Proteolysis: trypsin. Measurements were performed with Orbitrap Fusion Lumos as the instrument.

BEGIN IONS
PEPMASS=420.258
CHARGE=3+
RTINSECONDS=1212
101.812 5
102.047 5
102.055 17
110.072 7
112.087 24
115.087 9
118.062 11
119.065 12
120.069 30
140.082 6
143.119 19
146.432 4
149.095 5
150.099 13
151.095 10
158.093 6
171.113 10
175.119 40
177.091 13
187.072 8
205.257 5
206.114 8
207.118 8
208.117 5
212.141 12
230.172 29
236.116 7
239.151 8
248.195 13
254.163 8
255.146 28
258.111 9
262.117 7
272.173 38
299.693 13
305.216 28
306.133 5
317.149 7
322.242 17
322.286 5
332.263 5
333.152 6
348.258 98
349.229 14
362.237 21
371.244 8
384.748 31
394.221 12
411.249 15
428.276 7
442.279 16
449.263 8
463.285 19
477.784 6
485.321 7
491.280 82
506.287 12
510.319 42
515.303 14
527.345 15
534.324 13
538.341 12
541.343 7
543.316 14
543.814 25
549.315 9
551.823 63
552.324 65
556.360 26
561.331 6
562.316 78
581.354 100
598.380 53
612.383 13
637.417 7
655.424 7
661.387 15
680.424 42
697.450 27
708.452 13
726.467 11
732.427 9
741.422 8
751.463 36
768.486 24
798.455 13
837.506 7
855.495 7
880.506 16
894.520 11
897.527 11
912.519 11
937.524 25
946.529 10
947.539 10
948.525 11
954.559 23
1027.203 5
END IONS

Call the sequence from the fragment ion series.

Precursor (3+) at m/z 420.258: neutral mass 1257.752 Da.

y series, reading in from the C-terminus, initial value water plus a proton (19.018):
y1 175.119: +156.101 = R
y2 272.173: +97.054 = P
y3 428.276: +156.103 = R
y4 527.345: +99.069 = V
y5 598.380: +71.035 = A
y6 697.450: +99.070 = V
y7 768.486: +71.036 = A
y8 897.527: +129.041 = E
MH+ exceeds the last y ion by 361.23, corresponding to G with the terminal +304.21

b series, N-terminal end first, starting from the mass of a proton (1.007):
b1 362.237: +361.230 = G with the terminal +304.21
b2 491.280: +129.043 = E
b3 562.316: +71.036 = A
b4 661.387: +99.071 = V
b5 732.427: +71.040 = A

The peptide matched here is (tmtpro)-GEAVAVRPR; its mass is calculated as 1257.748 Da.

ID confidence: 99%
Interpreted peaks:
ion	m/z
y1	175.119
y2	272.173
y3	428.276
y4	527.345
y5	598.380
y5++	299.693
y6	697.450
y6++	349.229
y7	768.486
y7++	384.748
y8	897.527
y8++	449.263
b1	362.237
b2	491.280
b3	562.316
b4	661.387
b5	732.427
y1-NH3	158.093
y2-H2O	254.163
y2-NH3	255.146
y3-NH3	411.249
y4-NH3	510.319
y5-NH3	581.354
y6-NH3	680.424
y7-NH3	751.463
y8-NH3	880.506
a2	463.285
a3	534.324
int. AV-CO	143.119
int. AV	171.113
imm(E)	102.055
imm(R-NH3)	112.087
whole tag	305.216